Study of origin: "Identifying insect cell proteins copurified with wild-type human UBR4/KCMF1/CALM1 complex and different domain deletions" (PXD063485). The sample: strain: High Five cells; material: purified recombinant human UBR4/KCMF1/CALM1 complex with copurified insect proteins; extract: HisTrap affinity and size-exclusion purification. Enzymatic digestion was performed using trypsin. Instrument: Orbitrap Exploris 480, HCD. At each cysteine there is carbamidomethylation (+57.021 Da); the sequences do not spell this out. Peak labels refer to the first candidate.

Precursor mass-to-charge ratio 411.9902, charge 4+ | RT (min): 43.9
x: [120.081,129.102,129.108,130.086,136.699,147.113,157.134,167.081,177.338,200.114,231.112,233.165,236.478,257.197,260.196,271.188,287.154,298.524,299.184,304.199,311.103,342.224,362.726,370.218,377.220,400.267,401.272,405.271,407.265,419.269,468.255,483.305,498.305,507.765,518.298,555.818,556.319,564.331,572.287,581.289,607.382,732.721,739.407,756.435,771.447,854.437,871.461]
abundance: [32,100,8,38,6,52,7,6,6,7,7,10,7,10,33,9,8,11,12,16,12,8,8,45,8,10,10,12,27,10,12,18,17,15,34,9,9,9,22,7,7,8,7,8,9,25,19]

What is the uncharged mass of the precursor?
1643.932 Da. Working: subtract the proton mass 1.00728 from the m/z, then multiply by 4.

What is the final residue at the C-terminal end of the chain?
That is lysine (K).

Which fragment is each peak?
147.113 = y1; 260.196 = y2; 407.265 = y3; 257.197 = b2; 129.102 = b2++; 362.726 = b6++; 419.269 = b7++; 498.305 = b9++; 555.818 = b10++; 130.086 = y1-NH3; 518.298 = y4-NH3; 468.255 = internal PVRD; 120.081 = Imm-F; 556.319 = b10++ M+1

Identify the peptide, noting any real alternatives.
KKPVRDLTGDQFLK
Confidence in the match: 99%
Runners-up: none

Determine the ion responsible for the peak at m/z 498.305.
The identity of the m/z 498.305 peak is b9++: the first 9 residues (KKPVRDLTG), charge 2+.

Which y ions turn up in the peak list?
y1, y2 and y3.

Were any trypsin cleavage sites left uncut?
It contains 2, located after K1 and R5.